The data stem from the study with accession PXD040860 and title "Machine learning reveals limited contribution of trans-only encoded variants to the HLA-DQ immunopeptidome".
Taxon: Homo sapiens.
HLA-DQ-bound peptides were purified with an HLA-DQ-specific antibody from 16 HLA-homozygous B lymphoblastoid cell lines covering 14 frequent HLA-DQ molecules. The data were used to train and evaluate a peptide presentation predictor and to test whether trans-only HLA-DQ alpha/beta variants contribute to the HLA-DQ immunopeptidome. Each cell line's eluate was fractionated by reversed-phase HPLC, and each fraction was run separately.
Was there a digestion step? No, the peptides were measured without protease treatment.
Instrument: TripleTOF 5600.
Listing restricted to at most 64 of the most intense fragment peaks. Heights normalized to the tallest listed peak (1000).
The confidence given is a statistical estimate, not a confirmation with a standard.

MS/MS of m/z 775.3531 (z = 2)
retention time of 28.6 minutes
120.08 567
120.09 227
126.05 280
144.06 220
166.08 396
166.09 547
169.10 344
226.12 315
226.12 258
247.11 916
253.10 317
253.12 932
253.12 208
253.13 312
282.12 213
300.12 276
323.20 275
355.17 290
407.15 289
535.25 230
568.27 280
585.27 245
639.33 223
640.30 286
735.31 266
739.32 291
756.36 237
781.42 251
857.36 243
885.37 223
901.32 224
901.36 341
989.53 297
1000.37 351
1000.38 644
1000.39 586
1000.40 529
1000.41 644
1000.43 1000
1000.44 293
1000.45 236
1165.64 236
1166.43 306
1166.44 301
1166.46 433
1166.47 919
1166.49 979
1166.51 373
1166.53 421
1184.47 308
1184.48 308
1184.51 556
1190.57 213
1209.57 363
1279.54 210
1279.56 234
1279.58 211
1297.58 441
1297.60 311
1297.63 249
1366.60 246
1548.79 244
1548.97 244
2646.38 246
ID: VPQENGMEDPSISF - high, 99%
Mods: none
Explained intensity: 26%
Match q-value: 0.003
Source protein: Nucleolar protein 56 (NOP56, O00567)
Residues: 490-503
Neutral mass: 1548.692 Da
Ion assignments:
120.08 567 <Imm-F>
120.09 227 <unassigned>
126.05 280 <unassigned>
144.06 220 <unassigned>
166.08 396 <unassigned>
166.09 547 <y1>
169.10 344 <unassigned>
226.12 315 <unassigned>
226.12 258 <unassigned>
247.11 916 <unassigned>
253.10 317 <unassigned>
253.12 932 <y2>
253.12 208 <unassigned>
253.13 312 <unassigned>
282.12 213 <unassigned>
300.12 276 <int. DPS>
323.20 275 <unassigned>
355.17 290 <unassigned>
407.15 289 <unassigned>
535.25 230 <unassigned>
568.27 280 <b5>
585.27 245 <unassigned>
639.33 223 <unassigned>
640.30 286 <unassigned>
735.31 266 <unassigned>
739.32 291 <b7-NH3>
756.36 237 <b7>
781.42 251 <unassigned>
857.36 243 <unassigned>
885.37 223 <b8>
901.32 224 <unassigned>
901.36 341 <unassigned>
989.53 297 <unassigned>
1000.37 351 <unassigned>
1000.38 644 <unassigned>
1000.39 586 <unassigned>
1000.40 529 <b9>
1000.41 644 <unassigned>
1000.43 1000 <unassigned>
1000.44 293 <unassigned>
1000.45 236 <unassigned>
1165.64 236 <unassigned>
1166.43 306 <unassigned>
1166.44 301 <unassigned>
1166.46 433 <unassigned>
1166.47 919 <b11-H2O>
1166.49 979 <unassigned>
1166.51 373 <unassigned>
1166.53 421 <unassigned>
1184.47 308 <unassigned>
1184.48 308 <b11>
1184.51 556 <unassigned>
1190.57 213 <unassigned>
1209.57 363 <unassigned>
1279.54 210 <unassigned>
1279.56 234 <b12-H2O>
1279.58 211 <unassigned>
1297.58 441 <b12>
1297.60 311 <unassigned>
1297.63 249 <unassigned>
1366.60 246 <b13-H2O>
1548.79 244 <unassigned>
1548.97 244 <unassigned>
2646.38 246 <unassigned>